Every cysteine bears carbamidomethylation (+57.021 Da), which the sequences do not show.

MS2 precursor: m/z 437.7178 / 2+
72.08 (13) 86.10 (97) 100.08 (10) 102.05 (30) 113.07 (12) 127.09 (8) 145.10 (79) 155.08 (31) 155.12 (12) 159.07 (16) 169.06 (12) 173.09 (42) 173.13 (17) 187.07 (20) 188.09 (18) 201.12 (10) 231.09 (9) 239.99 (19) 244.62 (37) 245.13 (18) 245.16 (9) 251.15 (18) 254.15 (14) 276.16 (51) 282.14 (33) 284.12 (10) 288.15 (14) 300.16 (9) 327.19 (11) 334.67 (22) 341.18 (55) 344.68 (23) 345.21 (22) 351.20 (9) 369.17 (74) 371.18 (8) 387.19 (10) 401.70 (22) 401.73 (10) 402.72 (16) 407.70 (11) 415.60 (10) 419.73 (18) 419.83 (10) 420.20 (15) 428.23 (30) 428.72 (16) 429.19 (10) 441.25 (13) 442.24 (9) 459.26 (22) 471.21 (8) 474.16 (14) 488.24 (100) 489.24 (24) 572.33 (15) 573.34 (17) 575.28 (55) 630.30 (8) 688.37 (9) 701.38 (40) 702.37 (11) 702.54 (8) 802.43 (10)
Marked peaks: y2+ 276.16 | y4+ 488.24 | y5+ 575.28 | y5++ 288.15 | y6+ 688.37 | b2+ 187.07 | b3+ 300.16 | b4+ 387.19 | b2-H2O+ 169.06 | b3-H2O+ 282.14 | b4-H2O+ 369.17 | a1+ 102.05 | precursor-H2O++ 428.72 | imm L/I 86.10
Rank 1: EGLSPDTR, 0.85
Formula: C35H59N11O15
Precursor mass error: +2.1 ppm
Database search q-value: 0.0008
From protein: AAA family ATPase (aaa, I3R764)
Protein positions: 728-735
Organism: Haloferax mediterranei
Observed mass: 873.421 Da

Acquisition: The sample was obtained from Haloferax mediterranei ATCC 33500. Experimental condition: strain: R-4 (ATCC 33500); material: membrane fraction (detergent micelles); genotype: wild type; treatment: anaerobic with 50 mM nitrate (denitrifying); time: 6 days anaerobic incubation; medium: 20% salt water with 0.5% yeast extract; extract: Triton X-100 solubilised membrane proteins; method: reversed-phase peptide LC, positive ESI QTOF, Auto MS/MS. The peptides result from digestion with trypsin. Fragmented by CID.